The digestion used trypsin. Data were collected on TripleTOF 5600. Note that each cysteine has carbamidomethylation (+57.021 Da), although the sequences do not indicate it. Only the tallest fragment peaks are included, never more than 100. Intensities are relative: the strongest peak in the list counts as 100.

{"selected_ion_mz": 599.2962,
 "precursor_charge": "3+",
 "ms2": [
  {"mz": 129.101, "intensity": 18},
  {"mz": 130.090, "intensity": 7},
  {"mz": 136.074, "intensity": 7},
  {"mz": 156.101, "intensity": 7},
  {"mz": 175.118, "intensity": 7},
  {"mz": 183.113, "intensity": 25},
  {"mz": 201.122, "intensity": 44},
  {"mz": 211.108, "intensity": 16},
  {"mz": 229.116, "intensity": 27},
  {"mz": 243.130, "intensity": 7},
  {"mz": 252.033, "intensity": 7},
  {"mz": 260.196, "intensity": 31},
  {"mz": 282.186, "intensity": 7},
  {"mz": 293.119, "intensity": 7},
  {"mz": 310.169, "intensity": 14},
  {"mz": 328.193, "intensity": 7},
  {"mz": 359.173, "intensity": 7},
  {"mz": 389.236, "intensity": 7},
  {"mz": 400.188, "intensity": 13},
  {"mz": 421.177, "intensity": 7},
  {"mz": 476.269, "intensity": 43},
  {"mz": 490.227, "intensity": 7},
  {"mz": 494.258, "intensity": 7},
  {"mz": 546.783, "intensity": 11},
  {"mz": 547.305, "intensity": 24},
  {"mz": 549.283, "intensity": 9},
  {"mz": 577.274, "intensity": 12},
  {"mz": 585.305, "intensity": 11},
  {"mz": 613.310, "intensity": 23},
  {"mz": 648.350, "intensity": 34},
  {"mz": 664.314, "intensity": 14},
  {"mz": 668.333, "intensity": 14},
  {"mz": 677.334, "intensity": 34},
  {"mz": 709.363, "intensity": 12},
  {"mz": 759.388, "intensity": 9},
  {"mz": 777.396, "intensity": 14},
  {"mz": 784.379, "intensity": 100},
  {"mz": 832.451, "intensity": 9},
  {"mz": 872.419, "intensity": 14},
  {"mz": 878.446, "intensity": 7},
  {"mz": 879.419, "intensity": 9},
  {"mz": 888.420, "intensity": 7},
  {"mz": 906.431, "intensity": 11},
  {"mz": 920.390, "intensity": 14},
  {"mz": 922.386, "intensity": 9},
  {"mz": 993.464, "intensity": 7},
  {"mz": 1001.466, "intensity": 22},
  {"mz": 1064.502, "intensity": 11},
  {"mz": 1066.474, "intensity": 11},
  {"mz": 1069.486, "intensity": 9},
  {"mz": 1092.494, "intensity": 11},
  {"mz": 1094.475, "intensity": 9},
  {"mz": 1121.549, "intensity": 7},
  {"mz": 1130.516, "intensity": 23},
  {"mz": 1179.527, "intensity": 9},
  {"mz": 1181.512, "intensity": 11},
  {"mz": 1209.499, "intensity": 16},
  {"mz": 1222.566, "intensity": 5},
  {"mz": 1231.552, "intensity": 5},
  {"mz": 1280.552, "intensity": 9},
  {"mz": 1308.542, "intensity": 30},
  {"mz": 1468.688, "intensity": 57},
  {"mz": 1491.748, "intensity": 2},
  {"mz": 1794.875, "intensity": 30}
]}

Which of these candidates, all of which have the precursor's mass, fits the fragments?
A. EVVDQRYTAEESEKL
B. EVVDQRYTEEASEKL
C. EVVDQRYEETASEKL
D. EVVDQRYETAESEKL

Option C: EVVDQRYEETASEKL. Matching b and y ions: 11 for A, 12 for B, 14 for C and 12 for D.

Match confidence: 99%
Peak labels: 784.38 y13++; 1468.69 y12; 201.12 a2; 476.27 y4; 648.35 y6; 677.33 y11++; 260.20 y2; 229.12 b2; 547.31 y5; 1130.52 b9-H2O; 613.31 y10++; 1001.47 b8-H2O; 211.11 b2-H2O; 777.40 y7; 668.33 y11-H2O++; 872.42 b7-H2O; 577.27 int. QRYE; 709.36 b6-H2O; 906.43 y8; 759.39 y7-H2O; 1069.49 y9; 389.24 y3; 136.07 imm Y; 328.19 b3; 888.42 y8-H2O; 1231.55 b10-H2O